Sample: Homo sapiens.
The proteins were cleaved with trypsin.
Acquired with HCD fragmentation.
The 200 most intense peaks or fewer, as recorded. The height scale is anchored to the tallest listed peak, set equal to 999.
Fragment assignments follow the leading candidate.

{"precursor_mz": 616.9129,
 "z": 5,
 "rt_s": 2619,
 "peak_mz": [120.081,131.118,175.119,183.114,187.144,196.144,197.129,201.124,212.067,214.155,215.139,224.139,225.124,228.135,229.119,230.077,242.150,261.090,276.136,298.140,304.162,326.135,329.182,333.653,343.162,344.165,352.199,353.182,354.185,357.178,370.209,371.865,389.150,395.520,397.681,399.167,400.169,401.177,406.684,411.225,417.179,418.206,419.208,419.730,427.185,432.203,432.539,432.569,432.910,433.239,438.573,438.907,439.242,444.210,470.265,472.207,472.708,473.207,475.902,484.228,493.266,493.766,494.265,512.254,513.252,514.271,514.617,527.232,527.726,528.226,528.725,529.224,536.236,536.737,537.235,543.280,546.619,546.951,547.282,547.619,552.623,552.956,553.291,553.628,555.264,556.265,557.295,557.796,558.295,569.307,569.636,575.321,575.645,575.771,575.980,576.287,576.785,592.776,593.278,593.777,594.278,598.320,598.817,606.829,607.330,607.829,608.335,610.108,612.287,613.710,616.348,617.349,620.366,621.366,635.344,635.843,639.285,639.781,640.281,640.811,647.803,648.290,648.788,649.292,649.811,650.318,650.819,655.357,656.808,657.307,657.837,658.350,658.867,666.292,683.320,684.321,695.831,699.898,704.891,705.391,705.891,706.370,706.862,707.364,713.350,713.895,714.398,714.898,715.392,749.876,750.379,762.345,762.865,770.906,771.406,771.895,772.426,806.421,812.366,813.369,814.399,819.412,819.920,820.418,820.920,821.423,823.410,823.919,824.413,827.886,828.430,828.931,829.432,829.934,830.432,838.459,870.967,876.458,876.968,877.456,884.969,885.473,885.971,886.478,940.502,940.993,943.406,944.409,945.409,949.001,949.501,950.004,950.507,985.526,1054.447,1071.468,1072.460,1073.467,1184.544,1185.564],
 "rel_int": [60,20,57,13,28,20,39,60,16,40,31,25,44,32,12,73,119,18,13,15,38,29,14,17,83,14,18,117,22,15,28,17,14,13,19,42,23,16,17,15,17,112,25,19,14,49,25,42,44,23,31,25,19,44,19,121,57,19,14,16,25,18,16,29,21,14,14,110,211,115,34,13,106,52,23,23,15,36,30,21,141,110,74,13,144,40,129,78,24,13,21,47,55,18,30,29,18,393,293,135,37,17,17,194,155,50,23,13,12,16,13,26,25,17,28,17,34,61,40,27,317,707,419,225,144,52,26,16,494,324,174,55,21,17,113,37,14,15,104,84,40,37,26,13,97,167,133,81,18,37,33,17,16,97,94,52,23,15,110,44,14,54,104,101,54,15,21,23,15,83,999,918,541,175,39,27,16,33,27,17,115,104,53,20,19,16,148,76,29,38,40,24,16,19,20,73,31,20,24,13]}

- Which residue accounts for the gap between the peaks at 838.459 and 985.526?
  Subtraction gives 147.067, which matches the residue mass of phenylalanine (F) (147.068).

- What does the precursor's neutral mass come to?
  3079.528 Da; that is (m/z − 1.00728) times 5.

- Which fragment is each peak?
  175.12 y1 +R, 304.16 y2 +E, 418.21 y3 +N, 555.26 y4 +H, 683.32 y5 +Q, 812.37 y6 +E, 406.68 y6²⁺, 943.41 y7 +M, 472.21 y7²⁺, 1071.47 y8 +Q, 536.24 y8²⁺, 1184.54 y9 +L, 592.78 y9²⁺, 395.52 y9³⁺, 656.81 y10²⁺ +Q, 713.35 y11²⁺ +I, 475.90 y11³⁺, 827.89 y13²⁺ +ND, 838.46 b7, 419.73 b7²⁺, 985.53 b8 +F, 493.27 b8²⁺, 329.18 b8³⁺, 557.30 b9²⁺ +Q, 371.87 b9³⁺, 606.83 b10²⁺ +V, 438.57 b11³⁺ +T, 713.90 b12²⁺ +L, 828.43 b14²⁺ +ND, 552.62 b14³⁺, 884.97 b15²⁺ +I, 949.00 b16²⁺ +Q, 666.29 y5-NH3, 333.65 y5-NH3²⁺, 397.68 y6-H2O²⁺, 1054.45 y8-NH3, 527.23 y8-H2O²⁺, 527.73 y8-NH3²⁺, 647.80 y10-H2O²⁺, 648.29 y10-NH3²⁺, 762.35 y12-NH3²⁺, 598.32 b10-NH3²⁺, 704.89 b12-H2O²⁺, 819.92 b14-NH3²⁺, 876.46 b15-NH3²⁺, 183.11 VT-H2O internal, 187.14 TL-CO internal, 197.13 TL-H2O internal, 201.12 VT internal, 214.16 IQ-CO internal, 215.14 TL internal, 228.14 QV internal, 229.12 EV internal, 230.08 ND internal, 242.15 IQ internal, 261.09 ME internal, 276.14 FQ internal, 343.16 LND internal, 357.18 DIQ internal, 370.21 QLQ internal, 389.15 QME internal, 444.21 TLND internal, 120.08 imm. F, 344.17 LND internal isotope, 419.21 y3 isotope, 438.91 b11³⁺ isotope, 439.24 b11³⁺ 2nd isotope, 472.71 y7²⁺ isotope, 473.21 y7²⁺ 2nd isotope, 493.77 b8²⁺ isotope, 494.27 b8²⁺ 2nd isotope, 528.23 y8-NH3²⁺ isotope, 528.73 y8-NH3²⁺ 2nd isotope, 529.22 y8-NH3²⁺ 3rd isotope, 536.74 y8²⁺ isotope, 537.24 y8²⁺ 2nd isotope, 552.96 b14³⁺ isotope, 553.29 b14³⁺ 2nd isotope, 553.63 b14³⁺ 3rd isotope, 556.27 y4 isotope, 557.80 b9²⁺ isotope, 558.30 b9²⁺ 2nd isotope, 593.28 y9²⁺ isotope, 593.78 y9²⁺ 2nd isotope, 594.28 y9²⁺ 3rd isotope, 598.82 b10-NH3²⁺ isotope, 607.33 b10²⁺ isotope, 607.83 b10²⁺ 2nd isotope, 608.34 b10²⁺ 3rd isotope, 648.79 y10-NH3²⁺ isotope, 649.29 y10-NH3²⁺ 2nd isotope, 657.31 y10²⁺ isotope, 684.32 y5 isotope, 705.39 b12-H2O²⁺ isotope, 705.89 b12-H2O²⁺ 2nd isotope, 714.40 b12²⁺ isotope, 714.90 b12²⁺ 2nd isotope, 813.37 y6 isotope, 820.42 b14-NH3²⁺ isotope, 820.92 b14-NH3²⁺ 2nd isotope, 821.42 b14-NH3²⁺ 3rd isotope, 828.93 b14²⁺ isotope, 829.43 b14²⁺ 2nd isotope, 829.93 b14²⁺ 3rd isotope, 885.47 b15²⁺ isotope, 885.97 b15²⁺ 2nd isotope, 886.48 b15²⁺ 3rd isotope, 944.41 y7 isotope, 945.41 y7 2nd isotope, 949.50 b16²⁺ isotope, 950.00 b16²⁺ 2nd isotope, 950.51 b16²⁺ 3rd isotope

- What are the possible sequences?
  RKEVTSHFQVTLNDIQLQMEQHNER, 0.99

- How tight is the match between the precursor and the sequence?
  Theory gives m/z 616.9124; the error is then +0.8 ppm.

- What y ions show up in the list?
  y1, y2, y3, y4, y5, y6, y7, y8, y9, y10, y11 and y13.

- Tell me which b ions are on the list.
  b7, b8, b9, b10, b11, b12, b14, b15 and b16.

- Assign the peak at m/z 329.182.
  Peak m/z 329.182 -> b8³⁺: the first 8 residues (RKEVTSHF), charge 3+.